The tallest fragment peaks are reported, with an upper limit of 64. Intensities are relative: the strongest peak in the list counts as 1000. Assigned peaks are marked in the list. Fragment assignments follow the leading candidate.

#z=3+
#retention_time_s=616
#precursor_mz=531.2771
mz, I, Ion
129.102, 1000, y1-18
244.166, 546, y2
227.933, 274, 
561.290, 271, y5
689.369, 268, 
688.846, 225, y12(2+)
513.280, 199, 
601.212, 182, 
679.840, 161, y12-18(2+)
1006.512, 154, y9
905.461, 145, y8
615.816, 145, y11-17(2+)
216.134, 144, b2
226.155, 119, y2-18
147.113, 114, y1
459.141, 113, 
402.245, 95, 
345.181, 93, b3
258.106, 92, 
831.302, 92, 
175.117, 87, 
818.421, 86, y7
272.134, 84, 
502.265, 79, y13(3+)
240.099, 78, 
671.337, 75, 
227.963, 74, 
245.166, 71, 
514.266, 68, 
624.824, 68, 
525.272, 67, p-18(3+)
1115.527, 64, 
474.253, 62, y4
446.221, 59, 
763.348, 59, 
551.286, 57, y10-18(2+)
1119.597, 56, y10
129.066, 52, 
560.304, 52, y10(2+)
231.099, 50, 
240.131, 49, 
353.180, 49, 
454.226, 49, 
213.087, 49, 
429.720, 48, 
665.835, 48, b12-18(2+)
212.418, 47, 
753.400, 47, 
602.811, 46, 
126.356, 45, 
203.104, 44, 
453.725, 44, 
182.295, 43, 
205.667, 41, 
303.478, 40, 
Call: SKEQLTSEKSTEPK
Assignment confidence: secure, 99%
Mods: none
Chemical formula: C66H114N18O27
Precursor mass error: -0.4 ppm
Matched intensity: 56%
Bonds covered: 11 of 13
Order not shown by the fragments: E8-K9, T11-E12

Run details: The study's record names Mus musculus and Heterocephalus glaber. Sample conditions: extract: in-gel tryptic digest. Proteins were digested with trypsin. Setup: Orbitrap Exploris 480, HCD.